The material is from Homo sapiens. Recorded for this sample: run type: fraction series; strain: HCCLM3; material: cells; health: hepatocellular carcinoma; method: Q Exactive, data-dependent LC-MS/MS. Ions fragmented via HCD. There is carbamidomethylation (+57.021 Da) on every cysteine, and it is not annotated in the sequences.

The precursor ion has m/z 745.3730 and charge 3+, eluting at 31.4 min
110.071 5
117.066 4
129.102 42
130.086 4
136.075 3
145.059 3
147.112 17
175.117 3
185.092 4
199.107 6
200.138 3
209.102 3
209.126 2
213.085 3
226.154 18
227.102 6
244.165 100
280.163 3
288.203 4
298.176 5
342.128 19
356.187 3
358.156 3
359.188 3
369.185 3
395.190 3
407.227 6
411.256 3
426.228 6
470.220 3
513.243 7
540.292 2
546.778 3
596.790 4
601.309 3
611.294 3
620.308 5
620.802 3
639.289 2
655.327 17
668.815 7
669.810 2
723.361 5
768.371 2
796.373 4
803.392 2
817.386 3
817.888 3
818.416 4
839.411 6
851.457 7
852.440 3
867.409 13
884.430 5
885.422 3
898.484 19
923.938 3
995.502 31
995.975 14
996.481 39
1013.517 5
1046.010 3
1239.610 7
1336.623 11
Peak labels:
m/z 117.066: a2
m/z 129.102: y1-H2O
m/z 130.086: y1-NH3
m/z 145.059: b2
m/z 147.112: y1
m/z 185.092: SP internal
m/z 199.107: PE-CO internal
m/z 200.138: AK internal
m/z 213.085: PD internal
m/z 226.154: y2-H2O
m/z 227.102: PE internal
m/z 244.165: y2
m/z 280.163: PSL-H2O internal
m/z 298.176: PSL internal
m/z 342.128: PED internal
m/z 359.188: y3
m/z 369.185: PDR internal
m/z 411.256: PSLL internal
m/z 470.220: y4-H2O
m/z 513.243: b5
m/z 546.778: b10²⁺
m/z 601.309: y5
m/z 611.294: b11²⁺
m/z 620.308: y11²⁺
m/z 655.327: PSLLED internal
m/z 668.815: b12²⁺
m/z 768.371: a7
m/z 796.373: b7
m/z 839.411: a8
m/z 852.440: y15-H2O²⁺
m/z 867.409: b8
m/z 898.484: y8
m/z 995.502: b9
m/z 995.975: b18²⁺
m/z 996.481: y9-NH3
m/z 1013.517: y9
m/z 1239.610: y11
m/z 1336.623: b12
Top hit: GSPDRPWAKPEDPSLLEDPK
Probability: 99%
Modifications: none | Monoisotopic mass: 2233.1015 Da | Precursor error: -1.9 ppm | Share of listed intensity explained: 83% | Cleavages seen: 12 of 19 | Measured neutral mass: 2233.097 Da